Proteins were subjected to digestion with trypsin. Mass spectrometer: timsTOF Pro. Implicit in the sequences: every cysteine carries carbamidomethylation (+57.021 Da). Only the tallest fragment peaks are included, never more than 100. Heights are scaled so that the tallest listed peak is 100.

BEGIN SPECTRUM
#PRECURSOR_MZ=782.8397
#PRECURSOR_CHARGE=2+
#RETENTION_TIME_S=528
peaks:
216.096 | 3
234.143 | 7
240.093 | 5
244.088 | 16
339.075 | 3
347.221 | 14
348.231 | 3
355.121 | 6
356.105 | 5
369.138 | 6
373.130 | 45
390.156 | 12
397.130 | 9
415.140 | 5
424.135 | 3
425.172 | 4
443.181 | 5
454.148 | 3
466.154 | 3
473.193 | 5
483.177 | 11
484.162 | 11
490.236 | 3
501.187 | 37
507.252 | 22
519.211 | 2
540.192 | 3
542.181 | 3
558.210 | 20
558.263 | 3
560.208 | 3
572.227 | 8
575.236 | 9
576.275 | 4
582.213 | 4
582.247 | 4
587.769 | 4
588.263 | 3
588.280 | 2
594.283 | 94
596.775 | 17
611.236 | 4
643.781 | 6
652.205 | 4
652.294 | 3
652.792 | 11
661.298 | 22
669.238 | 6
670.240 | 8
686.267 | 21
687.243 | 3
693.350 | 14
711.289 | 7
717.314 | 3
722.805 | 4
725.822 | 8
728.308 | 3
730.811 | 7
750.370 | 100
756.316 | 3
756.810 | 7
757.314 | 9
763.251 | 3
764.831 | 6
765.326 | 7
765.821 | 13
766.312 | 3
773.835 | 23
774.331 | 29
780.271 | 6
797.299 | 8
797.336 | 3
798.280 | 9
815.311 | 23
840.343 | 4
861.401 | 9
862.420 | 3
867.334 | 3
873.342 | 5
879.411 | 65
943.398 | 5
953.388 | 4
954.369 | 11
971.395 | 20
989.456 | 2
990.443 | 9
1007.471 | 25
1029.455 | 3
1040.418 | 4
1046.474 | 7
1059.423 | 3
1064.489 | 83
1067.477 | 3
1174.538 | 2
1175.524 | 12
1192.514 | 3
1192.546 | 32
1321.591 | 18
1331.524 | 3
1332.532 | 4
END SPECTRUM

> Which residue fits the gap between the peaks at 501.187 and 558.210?
Taking the difference yields 57.023, in agreement with glycine (G), residue mass 57.021.

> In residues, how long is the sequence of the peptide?
A total of 14 residues.

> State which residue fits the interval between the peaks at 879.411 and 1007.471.
Subtraction gives 128.060, which matches the residue mass of glutamine (Q) (128.059).

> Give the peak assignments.
234.143 y2 +SK
347.221 y3 +L
507.252 y4 +C
594.283 y5 +S
693.350 y6 +V
750.370 y7 +G
879.411 y8 +E
1007.471 y9 +Q
1064.489 y10 +G
1192.546 y11 +Q
596.775 y11^2+
1321.591 y12 +E
661.298 y12^2+
725.822 y13^2+ +E
244.088 b2 +NE
373.130 b3 +E
501.187 b4 +Q
558.210 b5 +G
686.267 b6 +Q
815.311 b7 +E
971.395 b9 +GV
1331.524 b12 +SCL
576.275 y5-H2O
861.401 y8-H2O
989.456 y9-H2O
990.443 y9-NH3
1046.474 y10-H2O
1174.538 y11-H2O
1175.524 y11-NH3
587.769 y11-H2O^2+
588.263 y11-NH3^2+
652.294 y12-H2O^2+
652.792 y12-NH3^2+
717.314 y13-NH3^2+
355.121 b3-H2O
356.105 b3-NH3
483.177 b4-H2O
484.162 b4-NH3
540.192 b5-H2O
669.238 b6-NH3
797.299 b7-H2O
798.280 b7-NH3
953.388 b9-H2O
954.369 b9-NH3
1040.418 b10-H2O
216.096 a2
473.193 a4
943.398 a9
773.835 p-H2O^2+
774.331 p-NH3^2+
443.181 int EQGQ
1332.532 b12 M+1

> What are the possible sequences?
NEEQGQEGVSCLSK [99%]

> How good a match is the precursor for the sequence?
Compared with the calculated m/z (782.8490), the error amounts to -11.9 ppm.